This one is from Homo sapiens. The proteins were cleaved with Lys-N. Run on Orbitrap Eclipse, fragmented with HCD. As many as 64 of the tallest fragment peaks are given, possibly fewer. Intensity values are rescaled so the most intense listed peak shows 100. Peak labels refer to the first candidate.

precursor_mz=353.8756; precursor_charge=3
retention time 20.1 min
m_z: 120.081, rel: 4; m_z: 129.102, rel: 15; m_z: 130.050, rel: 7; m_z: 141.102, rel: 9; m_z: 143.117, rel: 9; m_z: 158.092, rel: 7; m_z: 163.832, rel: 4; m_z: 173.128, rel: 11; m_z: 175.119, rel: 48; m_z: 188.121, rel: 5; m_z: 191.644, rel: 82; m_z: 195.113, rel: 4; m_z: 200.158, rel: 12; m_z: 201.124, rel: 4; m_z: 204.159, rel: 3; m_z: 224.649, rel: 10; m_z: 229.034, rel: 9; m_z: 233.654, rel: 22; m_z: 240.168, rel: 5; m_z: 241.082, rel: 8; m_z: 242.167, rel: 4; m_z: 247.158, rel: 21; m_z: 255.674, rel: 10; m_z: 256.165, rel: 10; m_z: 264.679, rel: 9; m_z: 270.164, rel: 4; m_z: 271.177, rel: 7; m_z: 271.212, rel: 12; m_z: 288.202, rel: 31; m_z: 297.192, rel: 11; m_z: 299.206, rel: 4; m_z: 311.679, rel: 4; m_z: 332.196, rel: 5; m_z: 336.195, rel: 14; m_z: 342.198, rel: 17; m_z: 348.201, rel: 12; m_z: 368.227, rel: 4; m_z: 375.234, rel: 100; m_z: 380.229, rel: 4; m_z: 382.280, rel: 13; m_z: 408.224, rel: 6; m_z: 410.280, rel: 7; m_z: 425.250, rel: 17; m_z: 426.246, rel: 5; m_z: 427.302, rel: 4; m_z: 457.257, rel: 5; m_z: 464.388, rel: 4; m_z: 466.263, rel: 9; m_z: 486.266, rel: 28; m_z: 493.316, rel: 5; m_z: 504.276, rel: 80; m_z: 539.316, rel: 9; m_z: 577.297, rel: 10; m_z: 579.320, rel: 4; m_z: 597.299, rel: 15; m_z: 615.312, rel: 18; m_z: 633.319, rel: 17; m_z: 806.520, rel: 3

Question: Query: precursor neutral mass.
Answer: 1058.605 Da, calculated as (m/z − 1.00728) × 3.

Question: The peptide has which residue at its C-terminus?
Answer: It is arginine (R).

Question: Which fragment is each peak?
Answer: 175.119: y(1) +R | 288.202: y(2) +L | 375.234: y(3) +S | 188.121: y(3)²⁺ | 504.276: y(4) +E | 633.319: y(5) +E | 466.263: y(8)²⁺ +KGI | 129.102: b(2)²⁺ +KK | 427.302: b(4) +GI | 158.092: y(1)-NH3 | 271.177: y(2)-NH3 | 486.266: y(4)-H2O | 615.312: y(5)-H2O | 457.257: y(8)-H2O²⁺ | 240.168: b(2)-NH3 | 297.192: b(3)-NH3 | 539.316: b(5)-NH3 | 270.164: b(5)-NH3²⁺ | 348.201: parent-NH3³⁺ | 173.128: internal SL-CO | 201.124: internal SL | 299.206: internal KGI

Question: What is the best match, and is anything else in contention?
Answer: KKGIEESLR
ID confidence: very strong, 99%